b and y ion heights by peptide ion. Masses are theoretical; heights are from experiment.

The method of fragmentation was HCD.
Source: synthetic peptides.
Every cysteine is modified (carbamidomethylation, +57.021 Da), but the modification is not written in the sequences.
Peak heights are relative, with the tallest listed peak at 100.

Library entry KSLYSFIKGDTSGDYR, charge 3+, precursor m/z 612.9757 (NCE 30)
> 854.912 100 (y15++)
> 870.359 96 (y8)
> 338.182 83 (y2)
> 175.119 66 (y1)
> 754.854 40 (y13++)
> 750.372 34 (b14++)
> 698.310 30 (y6)
> 811.396 28 (y14++)
> 673.323 26 (y12++)
> 998.454 23 (y9)
> 499.731 22 (y9++)
> 570.308 21 (b10++)
> 839.466 19 (b7)
> 597.263 15 (y5)
> 726.382 12 (b6)
> 492.282 12 (b4)
> 579.314 10 (b5)
> 510.231 9 (y4)

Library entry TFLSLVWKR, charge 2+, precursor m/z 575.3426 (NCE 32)
> 788.478 100 (y6)
> 901.562 89 (y7)
> 249.123 86 (b2)
> 451.285 33 (y7++)
> 588.362 31 (y4)
> 489.293 26 (y3)
> 701.446 24 (y5)
> 175.119 20 (y1)
> 524.819 16 (y8++)
> 394.742 12 (y6++)
> 362.207 8 (b3)
> 449.239 7 (b4)
> 303.214 5 (y2)
> 351.227 4 (y5++)
> 1048.630 2 (y8)

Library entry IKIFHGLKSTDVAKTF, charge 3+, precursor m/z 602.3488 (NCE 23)
> 782.430 100 (y14++)
> 769.956 52 (b14++)
> 267.134 30 (y2)
> 242.186 29 (b2)
> 725.888 28 (y13++)
> 166.086 28 (y1)
> 705.909 21 (b13++)
> 469.303 17 (b8++)
> 846.478 17 (y15++)
> 565.334 16 (y5)
> 620.856 16 (b11++)
> 652.354 13 (y12++)
> 670.390 9 (b12++)
> 563.343 9 (b10++)
> 355.270 9 (b3)
> 583.824 8 (y11++)
> 466.266 8 (y4)
> 868.441 8 (y8)
> 512.819 7 (b9++)
> 680.361 7 (y6)
> 781.409 6 (y7)
> 639.398 6 (b5)
> 809.503 5 (b7)
> 395.229 5 (y3)
> 498.772 3 (y9++)
> 502.339 2 (b4)

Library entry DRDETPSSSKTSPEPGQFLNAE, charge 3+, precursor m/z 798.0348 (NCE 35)
> 759.339 100 (b14++)
> 617.253 99 (b5)
> 148.060 91 (y1)
> 219.098 82 (y2)
> 900.406 64 (b17++)
> 516.205 38 (b4)
> 875.426 35 (y8)
> 888.369 35 (b8)
> 801.337 29 (b7)
> 333.140 28 (y3)
> 602.776 25 (b11++)
> 646.292 24 (b12++)
> 973.940 22 (b18++)
> 975.401 19 (b9)
> 387.162 17 (b3)
> 446.225 12 (y4)

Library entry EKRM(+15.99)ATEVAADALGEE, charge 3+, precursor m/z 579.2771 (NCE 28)
> 645.311 100 (b12++)
> 148.060 81 (y1)
> 609.793 57 (b11++)
> 730.364 33 (b14++)
> 701.853 28 (b13++)
> 794.885 21 (b15++)
> 334.124 15 (y3)
> 552.279 9 (b10++)
> 516.761 9 (b9++)
> 277.103 8 (y2)
> 481.242 5 (b8++)
> 447.209 4 (y4)
> 961.477 3 (b8)
> 1032.514 3 (b9)
> 1289.615 2 (b12)
> 414.246 2 (b3)
> 862.409 2 (b7)
> 632.318 2 (b5)
> 1103.551 1 (b10)
> 431.708 1 (b7++)
> 1218.578 1 (b11)
> 561.281 1 (b4)
> 733.366 1 (b6)
> 518.246 1 (y5)

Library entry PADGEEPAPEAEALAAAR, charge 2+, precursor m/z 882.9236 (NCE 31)
> 1166.616 100 (y12)
> 998.527 43 (y10)
> 599.231 38 (b6)
> 284.124 24 (b3)
> 470.188 23 (b5)
> 1295.659 15 (y13)
> 767.321 9 (b8)
> 499.767 9 (y10++)
> 169.097 8 (b2)
> 1069.564 8 (y11)
> 341.146 8 (b4)
> 772.431 7 (y8)
> 572.352 6 (y6)
> 583.812 5 (y12++)
> 388.230 5 (y4)
> 1596.750 5 (y16)
> 1481.723 4 (y15)
> 175.119 4 (y1)
> 701.394 4 (y7)
> 696.284 3 (b7)
> 317.193 3 (y3)
> 1424.702 3 (y14)
> 246.156 3 (y2)
> 501.314 2 (y5)
> 1667.787 1 (y17)
> 901.474 1 (y9)
> 535.285 1 (y11++)
> 648.333 1 (y13++)
> 993.416 1 (b10)
> 834.397 1 (y17++)

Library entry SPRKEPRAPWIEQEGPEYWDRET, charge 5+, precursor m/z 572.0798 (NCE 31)
> 724.394 100 (b12++)
> 603.331 58 (b10++)
> 706.315 56 (y5)
> 520.236 51 (y4)
> 659.873 35 (b11++)
> 881.455 29 (b15++)
> 869.379 22 (y6)
> 120.066 16 (y1)
> 788.423 15 (b13++)
> 405.209 13 (y3)
> 852.944 12 (b14++)
> 994.503 11 (b17++)
> 525.951 11 (b13+++)
> 402.556 10 (b10+++)
> 587.973 10 (b15+++)
> 483.265 8 (b12+++)
> 598.331 7 (b5)
> 548.241 7 (y8++)
> 435.193 6 (y6++)
> 353.661 6 (y5++)
> 426.246 5 (b7++)
> 440.251 4 (b11+++)
> 998.421 4 (y7)
> 663.338 3 (b17+++)
> 1152.496 3 (y9)
> 568.965 3 (b14+++)
> 1095.474 3 (y8)
> 185.092 2 (b2)
> 461.764 2 (b8++)

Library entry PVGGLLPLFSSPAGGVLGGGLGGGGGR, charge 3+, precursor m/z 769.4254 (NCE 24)
> 744.375 100 (y10)
> 537.340 66 (b6)
> 857.459 47 (y11)
> 460.226 34 (y6)
> 687.353 32 (y9)
> 619.834 25 (y16++)
> 429.233 21 (y11++)
> 894.545 17 (b9)
> 885.468 16 (y21++)
> 630.332 16 (y8)
> 403.205 14 (y5)
> 747.476 14 (b8)
> 1350.742 13 (b15)
> 1068.609 13 (b11)
> 1449.810 11 (b16)
> 424.255 10 (b5)
> 1238.660 8 (y16)
> 573.310 8 (y7)
> 1070.570 7 (y14)
> 981.577 6 (b10)
> 1013.549 5 (y13)
> 663.350 4 (y17++)
> 346.183 4 (y4)
> 1141.607 3 (y15)
> 956.527 3 (y12)
> 1236.699 3 (b13)
> 289.162 3 (y3)
> 634.392 3 (b7)
> 478.767 2 (y12++)
> 706.866 2 (y18++)
> 1293.720 2 (b14)
> 372.691 2 (y10++)
> 780.400 2 (y19++)
> 507.278 2 (y13++)
> 197.128 2 (b2)
> 1412.724 1 (y18)
> 232.140 1 (y2)
> 942.010 1 (y22++)
> 254.150 1 (b3)
> 1325.692 1 (y17)
> 535.789 1 (y14++)
> 311.171 1 (b4)
> 175.119 1 (y1)
> 344.180 1 (y9++)
> 1562.894 1 (b17)